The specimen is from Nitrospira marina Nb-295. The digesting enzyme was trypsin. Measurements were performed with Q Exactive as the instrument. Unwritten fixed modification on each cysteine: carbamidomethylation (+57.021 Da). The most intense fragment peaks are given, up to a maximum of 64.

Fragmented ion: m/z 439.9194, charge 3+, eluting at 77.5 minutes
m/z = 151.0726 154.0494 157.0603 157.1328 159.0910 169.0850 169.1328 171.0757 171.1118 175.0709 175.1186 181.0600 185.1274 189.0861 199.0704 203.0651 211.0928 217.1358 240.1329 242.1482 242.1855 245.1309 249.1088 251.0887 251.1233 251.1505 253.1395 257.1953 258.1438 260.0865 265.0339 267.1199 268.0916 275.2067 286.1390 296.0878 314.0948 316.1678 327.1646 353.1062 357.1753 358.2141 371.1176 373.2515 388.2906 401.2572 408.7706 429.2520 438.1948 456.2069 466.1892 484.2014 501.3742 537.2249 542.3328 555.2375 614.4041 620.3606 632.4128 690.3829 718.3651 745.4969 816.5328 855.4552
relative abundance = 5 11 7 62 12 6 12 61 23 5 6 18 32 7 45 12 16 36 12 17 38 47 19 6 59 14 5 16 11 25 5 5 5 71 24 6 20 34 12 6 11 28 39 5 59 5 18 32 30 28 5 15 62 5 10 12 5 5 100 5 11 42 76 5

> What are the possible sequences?
ESDGIALMILKK 99%

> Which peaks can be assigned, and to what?
157.1328 IA-CO internal
171.1118 GI internal
175.0709 SD-CO internal
185.1274 IA internal
189.0861 a2
199.0704 b2-H2O
203.0651 SD internal
217.1358 LM-CO internal
242.1482 GIA internal
242.1855 LK internal
245.1309 LM internal
257.1953 y2-H2O
260.0865 SDG internal
275.2067 y2
286.1390 DGI internal
314.0948 b3-H2O
316.1678 ALM internal
357.1753 DGIA internal
358.2141 LMI internal
371.1176 b4-H2O
373.2515 y6++
388.2906 y3
408.7706 y7++
429.2520 IALM internal
484.2014 b5-H2O
501.3742 y4
542.3328 y10-H2O++
555.2375 b6-H2O
632.4128 y5
745.4969 y6
816.5328 y7

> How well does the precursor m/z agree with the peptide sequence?
Against the calculated m/z of 439.9197, the error is -0.8 ppm.

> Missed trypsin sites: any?
The count is 1, after K11.

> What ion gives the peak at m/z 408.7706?
The peak at m/z 408.7706 belongs to y7++, i.e. the last 7 residues (ALMILKK), charge 2+.

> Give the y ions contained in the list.
y2, y3, y4, y5, y6 and y7.